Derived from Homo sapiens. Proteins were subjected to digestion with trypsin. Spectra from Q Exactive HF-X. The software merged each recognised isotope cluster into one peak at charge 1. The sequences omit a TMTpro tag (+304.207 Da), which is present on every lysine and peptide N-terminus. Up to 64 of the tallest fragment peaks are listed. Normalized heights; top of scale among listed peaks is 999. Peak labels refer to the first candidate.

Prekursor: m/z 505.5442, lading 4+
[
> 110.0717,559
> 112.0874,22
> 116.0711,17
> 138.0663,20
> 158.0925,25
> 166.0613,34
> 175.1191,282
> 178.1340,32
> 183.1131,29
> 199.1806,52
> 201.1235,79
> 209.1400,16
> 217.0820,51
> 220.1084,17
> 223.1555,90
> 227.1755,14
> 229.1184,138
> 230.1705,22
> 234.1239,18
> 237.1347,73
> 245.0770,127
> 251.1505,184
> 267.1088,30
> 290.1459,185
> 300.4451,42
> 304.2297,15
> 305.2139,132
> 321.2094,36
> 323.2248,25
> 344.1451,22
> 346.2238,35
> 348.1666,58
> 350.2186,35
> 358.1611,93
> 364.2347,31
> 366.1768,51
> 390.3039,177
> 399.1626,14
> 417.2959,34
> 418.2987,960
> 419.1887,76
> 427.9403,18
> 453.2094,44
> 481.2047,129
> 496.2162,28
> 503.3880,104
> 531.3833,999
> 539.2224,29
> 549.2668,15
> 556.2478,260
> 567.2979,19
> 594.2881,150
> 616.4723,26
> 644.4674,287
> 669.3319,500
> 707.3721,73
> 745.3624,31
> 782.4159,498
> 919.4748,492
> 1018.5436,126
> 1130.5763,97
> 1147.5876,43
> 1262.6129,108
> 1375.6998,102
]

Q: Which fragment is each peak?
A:
m/z 175.1191: y1 +R
m/z 290.1459: y2 +D
m/z 419.1887: y3 +E
m/z 556.2478: y4 +H
m/z 669.3319: y5 +L
m/z 782.4159: y6 +L
m/z 919.4748: y7 +H
m/z 1018.5436: y8 +V
m/z 1147.5876: y9 +E
m/z 1262.6129: y10 +D
m/z 1375.6998: y11 +L
m/z 418.2987: b1 +L
m/z 531.3833: b2 +L
m/z 644.4674: b3 +I
m/z 158.0925: y1-NH3
m/z 539.2224: y4-NH3
m/z 390.3039: a1
m/z 503.3880: a2
m/z 616.4723: a3
m/z 199.1806: int(LI-CO)
m/z 201.1235: int(LD-CO)
m/z 209.1400: int(VH-CO)
m/z 217.0820: int(DE-CO)
m/z 223.1555: int(HL-CO)
m/z 227.1755: int(LI)
m/z 229.1184: int(LD)
m/z 237.1347: int(VH)
m/z 245.0770: int(DE)
m/z 251.1505: int(HL)
m/z 267.1088: int(HE)
m/z 344.1451: int(DEV)
m/z 348.1666: int(EVH-H2O)
m/z 350.2186: int(VHL)
m/z 358.1611: int(LDE)
m/z 364.2347: int(HLL)
m/z 366.1768: int(EVH)
m/z 481.2047: int(DEVH)
m/z 110.0717: immonium H
m/z 112.0874: immonium R-NH3
m/z 305.2139: cleaved tag

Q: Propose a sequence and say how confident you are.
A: LLILDEVHLLHEDR
Estimated confidence: 99%
Alternatives: none close

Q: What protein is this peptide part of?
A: Activating signal cointegrator 1 complex subunit 3 (ASCC3, Q8N3C0), residues 607 to 620.

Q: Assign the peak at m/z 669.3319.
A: m/z 669.3319: y5, the last 5 residues (LHEDR), charge 1+.

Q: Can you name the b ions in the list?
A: b1, b2 and b3.